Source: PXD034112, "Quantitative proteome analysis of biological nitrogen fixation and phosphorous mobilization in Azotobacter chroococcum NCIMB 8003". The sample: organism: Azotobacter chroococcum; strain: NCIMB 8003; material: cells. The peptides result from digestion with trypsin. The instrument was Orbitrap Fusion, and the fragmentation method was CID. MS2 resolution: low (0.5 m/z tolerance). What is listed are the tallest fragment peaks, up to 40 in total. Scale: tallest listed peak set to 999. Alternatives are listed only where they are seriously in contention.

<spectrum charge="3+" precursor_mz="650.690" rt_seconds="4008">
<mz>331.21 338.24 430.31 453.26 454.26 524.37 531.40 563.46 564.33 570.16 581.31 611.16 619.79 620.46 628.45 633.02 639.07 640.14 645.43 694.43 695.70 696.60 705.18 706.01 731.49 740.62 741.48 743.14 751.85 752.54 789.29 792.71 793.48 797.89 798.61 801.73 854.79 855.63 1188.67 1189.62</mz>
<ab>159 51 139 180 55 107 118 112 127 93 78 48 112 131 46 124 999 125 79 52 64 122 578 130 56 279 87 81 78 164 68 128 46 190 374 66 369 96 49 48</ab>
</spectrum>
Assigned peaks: 331.21 is y3+ | 338.24 is b3-H2O+ | 430.31 is y4+ | 453.26 is b4-H2O+ | 454.26 is b4-H2O+ M+1 | 524.37 is b5-H2O+ | 531.40 is y5+ | 563.46 is y10++ | 570.16 is y16+++ | 581.31 is b6-H2O+ | 619.79 is y11++ | 628.45 is y6-NH3+ | 645.43 is y6+ | 694.43 is b7-H2O+ | 705.18 is y13++ | 731.49 is y14-H2O++ | 740.62 is y14++ | 751.85 is b14-H2O++ | 797.89 is y15++ | 854.79 is y16++ | 1188.67 is b11-H2O+
Candidates: {"ELLDAGLLHEDVNTVVGR": "weak", "ELIDAGLLHEDVNTVVGR": "weak"}
I/L variants: identical fragment masses.
Observed mass: 1949.048 Da